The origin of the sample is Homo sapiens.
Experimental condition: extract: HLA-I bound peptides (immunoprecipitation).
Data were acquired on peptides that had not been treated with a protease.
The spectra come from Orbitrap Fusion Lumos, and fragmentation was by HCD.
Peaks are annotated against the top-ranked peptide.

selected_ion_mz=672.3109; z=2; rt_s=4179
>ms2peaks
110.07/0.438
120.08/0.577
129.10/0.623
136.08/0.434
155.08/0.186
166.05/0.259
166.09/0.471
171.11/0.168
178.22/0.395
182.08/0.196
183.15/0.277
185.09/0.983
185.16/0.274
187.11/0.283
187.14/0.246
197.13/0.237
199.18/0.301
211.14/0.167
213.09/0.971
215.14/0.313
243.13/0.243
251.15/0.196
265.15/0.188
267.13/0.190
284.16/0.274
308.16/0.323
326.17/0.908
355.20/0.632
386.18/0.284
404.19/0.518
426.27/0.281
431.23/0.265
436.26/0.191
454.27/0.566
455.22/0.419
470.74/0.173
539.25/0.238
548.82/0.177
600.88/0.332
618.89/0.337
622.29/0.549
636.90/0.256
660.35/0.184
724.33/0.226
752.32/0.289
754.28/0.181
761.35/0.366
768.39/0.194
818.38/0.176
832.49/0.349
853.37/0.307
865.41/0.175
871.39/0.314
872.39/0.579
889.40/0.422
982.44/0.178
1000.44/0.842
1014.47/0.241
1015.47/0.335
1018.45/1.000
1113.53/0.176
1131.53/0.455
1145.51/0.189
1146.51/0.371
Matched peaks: 110.07 (imm(H)); 120.08 (imm(F)); 166.09 (y1); 183.15 (internal-PL-28); 185.09 (a2); 211.14 (internal-PL); 213.09 (b2); 215.14 (internal-LE-28); 243.13 (internal-LE); 251.15 (internal-LH); 267.13 (y2); 308.16 (b3-18); 326.17 (b3); 386.18 (y3-18); 404.19 (y3); 455.22 (b4); 539.25 (b9(2+)); 761.35 (y6); 871.39 (y7-18); 872.39 (y7-17); 889.40 (y7); 1000.44 (y8-18); 1018.45 (y8); 1113.53 (y9-18); 1131.53 (y9)
Shortlist: {"DPLEQDELHTF": "99%"}
Theoretical neutral mass: 1342.6041 Da
Mass error: +2.3 ppm
Backbone bonds with an ion: 7 of 10
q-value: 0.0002
Taxon: Homo sapiens
Stretches of unproven order: D1-P2, D6-L8